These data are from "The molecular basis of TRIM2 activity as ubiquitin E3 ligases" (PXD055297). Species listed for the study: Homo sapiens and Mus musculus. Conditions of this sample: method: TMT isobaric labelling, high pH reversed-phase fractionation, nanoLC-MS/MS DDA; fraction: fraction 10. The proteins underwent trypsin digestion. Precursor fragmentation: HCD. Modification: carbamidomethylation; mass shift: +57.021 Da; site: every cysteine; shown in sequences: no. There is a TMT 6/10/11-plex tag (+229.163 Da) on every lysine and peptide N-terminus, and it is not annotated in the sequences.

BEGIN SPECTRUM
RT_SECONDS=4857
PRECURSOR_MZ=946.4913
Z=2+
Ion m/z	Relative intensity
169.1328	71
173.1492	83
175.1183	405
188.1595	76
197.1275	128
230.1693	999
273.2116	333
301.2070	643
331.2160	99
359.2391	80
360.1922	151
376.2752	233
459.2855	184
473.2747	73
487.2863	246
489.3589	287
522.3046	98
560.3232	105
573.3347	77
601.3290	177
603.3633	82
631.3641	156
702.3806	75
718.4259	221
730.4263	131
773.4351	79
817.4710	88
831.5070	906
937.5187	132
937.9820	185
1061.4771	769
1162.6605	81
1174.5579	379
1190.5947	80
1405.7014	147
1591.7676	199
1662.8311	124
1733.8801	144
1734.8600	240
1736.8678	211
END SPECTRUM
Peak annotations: 175.1183 = y(1)+; 359.2391 = y(3)+; 522.3046 = y(4)+; 718.4259 = y(6)+; 831.5070 = y(7)+; 1190.5947 = y(10)+; 1405.7014 = y(12)+; 1591.7676 = y(13)+; 301.2070 = b(1)+; 487.2863 = b(2)+; 601.3290 = b(3)+; 702.3806 = b(4)+; 1061.4771 = b(7)+; 1174.5579 = b(8)+; 273.2116 = a(1)+; 459.2855 = a(2)+; 573.3347 = a(3)+; 937.9820 = precursor-NH3++; 169.1328 = internal PV-CO; 197.1275 = internal PV; 360.1922 = internal PVY; 473.2747 = internal LPVY; 230.1693 = whole tag
Potential peptides:
1) AWNTEDDLPVYLAR | 0.99
Theoretical neutral mass: 1890.9679 Da | Share of listed intensity explained: 74% | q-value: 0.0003 | Measured neutral mass: 1890.968 Da | Order not shown by the fragments: E5-D7, P9-V10, L12-A13